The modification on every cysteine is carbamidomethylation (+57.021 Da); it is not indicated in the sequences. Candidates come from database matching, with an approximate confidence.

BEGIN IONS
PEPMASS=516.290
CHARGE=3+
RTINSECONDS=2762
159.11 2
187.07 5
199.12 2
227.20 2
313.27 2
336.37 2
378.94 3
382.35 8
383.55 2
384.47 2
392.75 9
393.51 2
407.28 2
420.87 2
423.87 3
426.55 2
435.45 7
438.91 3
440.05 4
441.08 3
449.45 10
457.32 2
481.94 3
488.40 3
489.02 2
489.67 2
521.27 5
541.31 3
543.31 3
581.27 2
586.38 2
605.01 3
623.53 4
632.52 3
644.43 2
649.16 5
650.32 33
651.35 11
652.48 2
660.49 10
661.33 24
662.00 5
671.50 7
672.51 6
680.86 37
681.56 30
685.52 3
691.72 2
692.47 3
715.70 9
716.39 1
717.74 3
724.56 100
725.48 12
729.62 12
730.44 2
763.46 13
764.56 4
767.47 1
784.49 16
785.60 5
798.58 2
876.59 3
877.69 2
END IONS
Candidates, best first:
#1 VSDKIQLLENM[+15.9949]LK, 99%
PTMs: oxidation on M11 | Molecular formula: C67H119N17O22S | Share of listed intensity explained: 59% | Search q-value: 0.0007 | Protein: Phosphoglycerate kinase (PGKS, Q66PT2) | Protein positions: 208-220
Fragment matches: 187.07 b2+, 336.37 b6++, 382.35 y6++, 392.75 b7++, 438.91 y7++, 449.45 b8++, 521.27 y4+, 543.31 b5+, 623.53 y10++, 644.43 b11++, 650.32 y5+, 651.35 y5+ 13C, 671.50 b6+, 680.86 y11++, 724.56 y12++, 763.46 y6+, 764.56 y6+ 13C, 784.49 b7+, 785.60 b7+ 13C, 876.59 y7+, 877.69 y7+ 13C

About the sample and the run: Species sampled: Euglena gracilis. Proteomic study of the flagella and pellicle of the photosynthetic protist Euglena gracilis. Isolated flagellar and pellicle fractions were each compared with whole cell lysate, three replicates each, to find proteins enriched in each fraction. Flagella released by ethanol treatment and collected by differential centrifugation; pellicle isolated by sonication and sucrose gradient; whole cell lysate by sonication. Short in-gel SDS-PAGE with tryptic digest; nano LC-MS/MS on Orbitrap Velos Pro. Recorded for this sample: strain: Z1; medium: Hutner's medium; material: flagellar fraction. Enzyme: trypsin. MS instrument: LTQ Orbitrap Velos | fragmentation: CID. Expect fragment mass errors of up to 0.5 m/z.